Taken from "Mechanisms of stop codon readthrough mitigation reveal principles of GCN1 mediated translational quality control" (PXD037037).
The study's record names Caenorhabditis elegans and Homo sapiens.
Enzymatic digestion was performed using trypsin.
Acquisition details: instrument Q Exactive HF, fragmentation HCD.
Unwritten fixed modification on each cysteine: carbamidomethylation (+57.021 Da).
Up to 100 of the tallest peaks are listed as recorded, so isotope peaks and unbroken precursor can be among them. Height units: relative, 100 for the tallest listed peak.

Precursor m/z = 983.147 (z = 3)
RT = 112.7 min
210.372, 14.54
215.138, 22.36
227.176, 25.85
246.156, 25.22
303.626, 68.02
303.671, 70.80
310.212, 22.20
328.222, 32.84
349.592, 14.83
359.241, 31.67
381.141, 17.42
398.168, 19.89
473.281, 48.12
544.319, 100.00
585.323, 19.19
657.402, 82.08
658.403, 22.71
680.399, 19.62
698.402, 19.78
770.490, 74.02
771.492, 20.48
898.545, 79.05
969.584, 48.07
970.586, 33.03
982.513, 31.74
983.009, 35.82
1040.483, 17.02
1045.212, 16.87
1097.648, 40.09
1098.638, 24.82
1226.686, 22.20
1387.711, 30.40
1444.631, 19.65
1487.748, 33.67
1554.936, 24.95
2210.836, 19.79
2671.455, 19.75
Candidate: LLTLEQPQGDSMM(ox)TCEQAQLLANLAR - 60%; alternatively LLTLEQPQGDSM(ox)MTCEQAQLLANLAR - 40%
Localization is not certain.
Source protein: Catechol O-methyltransferase domain-containing protein 1 (COMTD1, Q86VU5)
Position in protein: 74-99
Taxon: Homo sapiens
Explained peaks (best match): int. LT 215.14; b2+ 227.18; y2+ 246.16; b3-H2O+ 310.21; b3+ 328.22; y3+ 359.24; int. PQGD 398.17; y4+ 473.28; y5+ 544.32; y6+ 657.40; y6+ 13C 658.40; b6-H2O+ 680.40; b6+ 698.40; y7+ 770.49; y7+ 13C 771.49; y8+ 898.55; y9+ 969.58; y9+ 13C 970.59; y10+ 1097.65; y11+ 1226.69; y13+ 1487.75